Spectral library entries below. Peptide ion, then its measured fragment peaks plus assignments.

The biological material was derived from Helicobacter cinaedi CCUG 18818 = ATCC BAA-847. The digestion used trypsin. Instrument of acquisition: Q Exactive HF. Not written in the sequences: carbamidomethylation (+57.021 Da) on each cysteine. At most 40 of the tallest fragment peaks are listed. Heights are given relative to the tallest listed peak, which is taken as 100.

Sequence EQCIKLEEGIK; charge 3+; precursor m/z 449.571
129.102=100 <y1-18>
201.123=82
199.180=47
147.113=42 <y1>
120.081=36
136.076=35
130.086=30 <y1-17>
890.476=27
267.116=23
173.128=20
225.098=20
110.072=19
688.389=18 <y6>
246.127=18
129.066=18
229.117=17
436.186=16
575.302=15 <y5>
175.119=15
816.479=14 <y7>
873.453=14
889.475=14
157.133=13
133.043=13 <immonium C(cam)>
275.207=13
673.366=12
240.098=12 <b2-18>
304.012=12
776.442=12
102.055=12 <a1>
258.145=12
545.308=11 <y9^2>
557.296=11 <y5-18>
431.299=11
408.746=11 <y7^2>
400.231=10 <y7-17^2>
197.129=10
227.175=10
183.112=10
383.103=10
How sure: secure

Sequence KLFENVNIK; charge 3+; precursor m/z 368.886
129.102=100 <y1-18>
147.113=65 <y1>
120.081=58 <immonium F>
143.118=57
136.076=49
130.087=45 <y1-17>
310.176=30
374.240=28 <y3>
200.140=28
319.112=27
251.103=26
389.255=25 <b3>
260.197=22 <y2>
357.214=22 <y3-17>
656.275=22
280.129=19
231.149=17
302.085=16
371.243=15 <b3-18>
102.055=15 <immonium E>
214.118=15
242.186=14 <b2>
615.315=13 <b5-17>
473.310=11 <y4>
482.174=11
169.097=11
224.176=10 <b2-18>
473.239=9
483.291=9
141.102=9
171.113=9
570.323=9 <y5-17>
183.113=9
197.165=9
249.124=8
375.104=8
664.330=8
934.360=8
518.301=7 <b4>
819.338=7
How sure: secure

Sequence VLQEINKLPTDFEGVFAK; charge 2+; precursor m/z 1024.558
1110.546=100 <y10>
470.261=46 <b4>
938.567=40 <b8>
365.218=34 <y3>
1223.632=32 <y11>
258.108=28 <int. QE>
341.218=27 <b3>
521.308=22 <y5>
371.192=22 <int. LQE>
129.102=21 <y1-18>
1465.773=19 <y13>
797.420=19 <y7>
218.150=17 <y2>
921.550=15
185.165=15 <a2>
583.344=14 <b5>
920.560=14 <b8-18>
147.113=14 <y1>
213.160=13 <b2>
1351.721=12 <y12>
120.081=11 <immonium F>
746.334=11
647.268=9 <int. PTDFEG>
242.150=9 <int. LQ>
718.340=9
101.073=9
243.147=8 <int. NK>
590.243=8 <int. PTDFE>
650.352=8 <y6>
555.352=8 <a5>
825.488=8 <b7>
709.392=8
484.277=7 <int. LQEI>
356.230=7 <int. INK>
697.391=7 <b6>
1578.861=7 <y14>
893.395=7
226.118=7
1092.536=6 <y10-18>
314.135=6 <int. PTD>
How sure: secure